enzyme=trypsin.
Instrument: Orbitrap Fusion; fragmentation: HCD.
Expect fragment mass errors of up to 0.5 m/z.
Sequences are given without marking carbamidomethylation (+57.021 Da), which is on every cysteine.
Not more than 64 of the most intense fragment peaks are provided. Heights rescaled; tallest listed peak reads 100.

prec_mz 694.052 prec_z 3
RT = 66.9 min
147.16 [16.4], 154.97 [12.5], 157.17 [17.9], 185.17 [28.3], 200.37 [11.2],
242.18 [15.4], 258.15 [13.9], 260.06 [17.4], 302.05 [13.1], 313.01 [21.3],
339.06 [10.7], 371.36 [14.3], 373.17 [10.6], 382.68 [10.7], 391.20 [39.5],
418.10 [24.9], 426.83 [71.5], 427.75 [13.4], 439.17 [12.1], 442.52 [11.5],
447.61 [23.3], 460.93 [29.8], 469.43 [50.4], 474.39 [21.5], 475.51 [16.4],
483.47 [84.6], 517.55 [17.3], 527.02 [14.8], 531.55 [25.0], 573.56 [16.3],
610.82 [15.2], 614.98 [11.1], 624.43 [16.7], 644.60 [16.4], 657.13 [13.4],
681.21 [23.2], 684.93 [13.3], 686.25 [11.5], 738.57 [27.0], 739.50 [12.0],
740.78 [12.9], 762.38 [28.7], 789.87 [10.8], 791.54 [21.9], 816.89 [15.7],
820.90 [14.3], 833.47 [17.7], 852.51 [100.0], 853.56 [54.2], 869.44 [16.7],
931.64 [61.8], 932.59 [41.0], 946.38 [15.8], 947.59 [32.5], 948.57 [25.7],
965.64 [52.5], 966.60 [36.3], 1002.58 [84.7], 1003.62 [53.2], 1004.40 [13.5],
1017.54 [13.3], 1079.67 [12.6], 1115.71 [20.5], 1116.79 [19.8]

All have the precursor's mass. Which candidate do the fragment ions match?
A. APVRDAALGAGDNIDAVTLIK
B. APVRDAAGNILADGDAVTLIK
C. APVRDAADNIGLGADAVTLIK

Select B (APVRDAAGNILADGDAVTLIK). b and y ions with a match: 9 for A, 18 for B and 8 for C.

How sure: very high
Annotated peaks: 147.16 = y(1); 242.18 = y(2)-H2O; 373.17 = y(3); 426.83 = b(9)²⁺; 474.39 = y(4); 483.47 = b(10)²⁺; 573.56 = y(5); 614.98 = y(12)²⁺; 644.60 = y(6); 738.57 = b(8); 739.50 = b(8) iso1; 852.51 = b(9); 853.56 = b(9) iso1; 931.64 = y(9); 932.59 = y(9) iso1; 947.59 = b(10)-H2O or y(19)-H2O²⁺; 965.64 = b(10); 966.60 = b(10) iso1; 1002.58 = y(10); 1003.62 = y(10) iso1; 1115.71 = y(11)